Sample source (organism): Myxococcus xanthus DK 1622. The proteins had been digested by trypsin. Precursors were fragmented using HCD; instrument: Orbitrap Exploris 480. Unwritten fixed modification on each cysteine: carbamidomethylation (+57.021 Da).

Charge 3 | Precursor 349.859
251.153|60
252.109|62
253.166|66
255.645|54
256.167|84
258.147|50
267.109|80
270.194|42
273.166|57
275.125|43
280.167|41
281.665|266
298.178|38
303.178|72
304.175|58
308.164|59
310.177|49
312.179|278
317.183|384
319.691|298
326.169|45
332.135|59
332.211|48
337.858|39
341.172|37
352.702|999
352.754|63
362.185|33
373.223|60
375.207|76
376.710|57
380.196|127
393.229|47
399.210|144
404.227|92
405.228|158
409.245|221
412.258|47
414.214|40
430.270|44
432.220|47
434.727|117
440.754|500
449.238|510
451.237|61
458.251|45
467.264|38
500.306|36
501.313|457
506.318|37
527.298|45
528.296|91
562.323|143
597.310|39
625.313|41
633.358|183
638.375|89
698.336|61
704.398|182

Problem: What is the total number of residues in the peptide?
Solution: It contains 9 residues.

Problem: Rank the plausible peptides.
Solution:
#1 ETIAAIHHR: good

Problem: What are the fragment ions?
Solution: int(IH) (251.153), int(IAA) (256.167), y7^3 (273.166), int(HH) (275.125), y4^2 (281.665), y2 (312.179), y5^2 (317.183), b3-18 (326.169), y6^2 (352.702), y7^2 (409.245), y3 (449.238), y4 (562.323), y5 (633.358), y6 (704.398)